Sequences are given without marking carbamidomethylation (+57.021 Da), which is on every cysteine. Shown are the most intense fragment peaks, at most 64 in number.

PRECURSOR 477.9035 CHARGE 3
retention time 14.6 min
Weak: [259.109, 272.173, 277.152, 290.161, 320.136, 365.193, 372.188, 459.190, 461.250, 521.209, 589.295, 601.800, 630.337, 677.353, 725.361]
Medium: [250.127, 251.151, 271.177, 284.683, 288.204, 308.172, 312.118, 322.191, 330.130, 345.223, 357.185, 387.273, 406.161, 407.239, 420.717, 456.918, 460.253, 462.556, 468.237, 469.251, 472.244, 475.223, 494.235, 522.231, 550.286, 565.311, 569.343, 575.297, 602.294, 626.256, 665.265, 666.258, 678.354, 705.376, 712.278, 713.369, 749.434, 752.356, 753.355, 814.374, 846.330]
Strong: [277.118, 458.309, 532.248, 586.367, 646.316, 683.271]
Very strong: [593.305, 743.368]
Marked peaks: 271.177 y2-NH3; 288.204 y2; 320.136 b3-H2O; 387.273 y3; 458.309 y4; 521.209 b5-H2O; 569.343 y5-NH3; 586.367 y5; 626.256 b6; 665.265 b7-H2O; 666.258 b7-NH3; 683.271 b7; 749.434 y6; 846.330 b8
Call: EAHSNSGYQAVLR
ID confidence: 0.99
Chemical formula: C60H94N20O21; Precursor error: -1.1 ppm; Organism: Myxococcus xanthus; Neutral mass: 1430.689 Da; Stretches of unproven order: E1-S6, L12-R13

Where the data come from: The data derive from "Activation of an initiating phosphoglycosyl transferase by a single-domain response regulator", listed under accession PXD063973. organism=Myxococcus xanthus DK 1622. The sample: strain: DK1622 background; material: cells. Digestion of the proteins employed trypsin. MS2 spectra: HCD, acquired on Orbitrap Exploris 480.